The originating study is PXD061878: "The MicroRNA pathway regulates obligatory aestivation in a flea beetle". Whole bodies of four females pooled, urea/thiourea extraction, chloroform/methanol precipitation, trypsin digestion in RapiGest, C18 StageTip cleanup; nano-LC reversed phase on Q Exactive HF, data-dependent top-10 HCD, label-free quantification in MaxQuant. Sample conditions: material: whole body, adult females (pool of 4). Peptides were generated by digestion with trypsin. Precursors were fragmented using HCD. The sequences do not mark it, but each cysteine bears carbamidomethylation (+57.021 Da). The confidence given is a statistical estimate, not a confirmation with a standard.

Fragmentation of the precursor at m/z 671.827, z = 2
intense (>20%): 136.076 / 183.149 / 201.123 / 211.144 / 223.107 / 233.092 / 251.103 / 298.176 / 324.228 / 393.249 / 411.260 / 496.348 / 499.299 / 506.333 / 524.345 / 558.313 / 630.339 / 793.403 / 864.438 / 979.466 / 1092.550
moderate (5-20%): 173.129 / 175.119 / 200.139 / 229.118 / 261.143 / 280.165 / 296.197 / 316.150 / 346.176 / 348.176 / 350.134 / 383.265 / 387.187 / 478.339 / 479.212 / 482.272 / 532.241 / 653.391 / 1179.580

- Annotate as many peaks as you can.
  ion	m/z
imm. Y	136.08
internal-SL-CO	173.13
y1	175.12
internal-PL-CO	183.15
internal-SL	201.12
internal-PL	211.14
a2	223.11
internal-LD	229.12
b2-H2O	233.09
b2	251.10
internal-SLD	316.15
b3-H2O	346.18
internal-DAY	350.13
internal-SLDA	387.19
b4	479.21
y4-NH3	482.27
y4	499.30
b5-H2O	532.24
y5	630.34
y6	793.40
y7	864.44
y8	979.47
y9	1092.55
y10	1179.58

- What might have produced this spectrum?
  1) YSLDAYMPLNR, probability 0.99